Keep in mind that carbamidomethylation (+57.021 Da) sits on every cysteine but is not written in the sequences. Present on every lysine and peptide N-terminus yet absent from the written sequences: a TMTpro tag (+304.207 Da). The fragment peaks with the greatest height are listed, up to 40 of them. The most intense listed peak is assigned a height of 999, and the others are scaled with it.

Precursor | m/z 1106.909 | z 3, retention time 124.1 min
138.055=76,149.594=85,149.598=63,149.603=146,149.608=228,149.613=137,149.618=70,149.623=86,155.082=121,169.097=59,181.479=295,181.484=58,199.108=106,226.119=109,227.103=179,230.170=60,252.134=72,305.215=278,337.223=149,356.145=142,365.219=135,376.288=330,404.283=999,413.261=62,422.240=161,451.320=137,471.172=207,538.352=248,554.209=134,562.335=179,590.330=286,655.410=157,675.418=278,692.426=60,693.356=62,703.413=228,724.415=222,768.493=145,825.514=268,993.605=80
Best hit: VPPGIGPAIPEEDTVESASDESLGESK 90%
Mods: only the fixed ones
Share of listed intensity explained: 54%
Bond coverage: 8 of 26
Protein: Diacylglycerol kinase eta (Dgkh, D3YXJ0)
Location: 567-593
Organism: Mus musculus
Measured neutral mass: 3317.705 Da
Annotated peaks: y1 +K 451.320, y2 +S 538.352, y4 +GE 724.415, b1 +V 404.283, b4 +PPG 655.410, b5 +I 768.493, b6 +G 825.514, b8 +PA 993.605, a1 376.288, GPA internal 226.119, PPG internal 252.134, PEE internal 356.145, PPGI internal 365.219, PPGIG internal 422.240, PEED internal 471.172, tag ion 305.215

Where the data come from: The study covers Homo sapiens and Mus musculus. Sample conditions: run type: fraction series; material: hippocampus; tmt channels: wild type and Crbn knockout mice (4 each); fraction: 14. Protein cleavage by trypsin. Fragmentation: HCD; instrument: Orbitrap Eclipse.